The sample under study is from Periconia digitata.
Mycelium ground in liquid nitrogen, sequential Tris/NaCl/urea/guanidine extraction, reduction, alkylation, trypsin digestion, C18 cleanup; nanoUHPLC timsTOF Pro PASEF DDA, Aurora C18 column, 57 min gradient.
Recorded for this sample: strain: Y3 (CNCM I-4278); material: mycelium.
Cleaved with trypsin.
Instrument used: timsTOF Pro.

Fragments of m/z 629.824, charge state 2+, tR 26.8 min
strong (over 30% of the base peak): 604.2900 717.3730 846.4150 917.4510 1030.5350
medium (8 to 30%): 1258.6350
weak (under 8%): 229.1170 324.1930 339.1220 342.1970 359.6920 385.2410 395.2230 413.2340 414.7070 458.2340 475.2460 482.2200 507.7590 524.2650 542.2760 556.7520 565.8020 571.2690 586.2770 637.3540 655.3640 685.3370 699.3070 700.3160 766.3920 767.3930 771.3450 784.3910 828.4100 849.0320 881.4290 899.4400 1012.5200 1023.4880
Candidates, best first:
- EVLAEIEQEAK: 0.99
Formula: C54H91N13O21
Calculated mass: 1257.6452 Da
Share of listed intensity explained: 89%
Bond coverage: 6 of 10
Source protein: Hydantoinase (PDIGIT_LOCUS2254, A0A9W4U4Q6)
Location: 488-498
Observed mass: 1257.633 Da
Order not shown by the fragments: E1-V2, Q8-K11
Annotation:
229.1170  b2
324.1930  b3-H2O
342.1970  b3
385.2410  a4
395.2230  b4-H2O
413.2340  b4
414.7070  y7-H2O^2
475.2460  y4
524.2650  b5-H2O
542.2760  b5
586.2770  y5-H2O
604.2900  y5
637.3540  b6-H2O
655.3640  b6
717.3730  y6
766.3920  b7-H2O
828.4100  y7-H2O
846.4150  y7
899.4400  y8-H2O
917.4510  y8
1012.5200  y9-H2O
1023.4880  b9-H2O
1030.5350  y9